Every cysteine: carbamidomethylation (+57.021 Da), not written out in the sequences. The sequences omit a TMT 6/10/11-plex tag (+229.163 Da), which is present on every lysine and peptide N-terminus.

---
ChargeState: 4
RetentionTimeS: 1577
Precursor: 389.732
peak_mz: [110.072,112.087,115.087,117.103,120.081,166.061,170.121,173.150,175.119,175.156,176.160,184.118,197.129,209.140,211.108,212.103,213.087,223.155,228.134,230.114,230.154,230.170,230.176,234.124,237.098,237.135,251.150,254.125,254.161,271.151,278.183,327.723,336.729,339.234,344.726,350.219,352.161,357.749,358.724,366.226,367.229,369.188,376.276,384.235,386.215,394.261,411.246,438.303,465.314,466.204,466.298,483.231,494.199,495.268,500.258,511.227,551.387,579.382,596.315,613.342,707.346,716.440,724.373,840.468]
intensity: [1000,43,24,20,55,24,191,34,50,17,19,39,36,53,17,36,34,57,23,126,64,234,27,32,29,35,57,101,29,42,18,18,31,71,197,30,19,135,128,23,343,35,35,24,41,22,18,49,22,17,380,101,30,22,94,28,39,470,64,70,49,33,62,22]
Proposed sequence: HVLHVQLNRPN, probability 0.99
Molecular formula: C66[13C]4H115N22[15N]O17
Theoretical neutral mass: 1554.8946 Da
Explained intensity: 73%
Backbone bonds with an ion: 8 of 10
Species: Homo sapiens
Peptide ends: one end was not made by the enzyme
Fragment assignments: y2 (230.114), y3 (386.215), y4 (500.258), y5 (613.342), y7 (840.468), b1 (367.229), b1²⁺ (184.118), b2 (466.298), b3 (579.382), b4 (716.440), b4²⁺ (358.724), y2-H2O (212.103), y2-NH3 (213.087), y3-NH3 (369.188), y4-NH3 (483.231), y5-NH3 (596.315), y6-NH3 (724.373), a1 (339.234), a2 (438.303), a3 (551.387), internal HV-CO (209.140), internal LH-CO (223.155), internal VQ (228.134), internal HV (237.135), internal LH (251.150), internal RP (254.161), internal NR (271.151), internal VLH (350.219), internal LNR (384.235), H immonium (110.072), R-NH3 immonium (112.087), cleaved tag (230.170)

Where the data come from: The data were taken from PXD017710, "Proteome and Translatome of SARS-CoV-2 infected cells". The sample is from Homo sapiens. Proteins were subjected to digestion with trypsin. The fragmentation method was HCD, and the measurements were made on Q Exactive HF.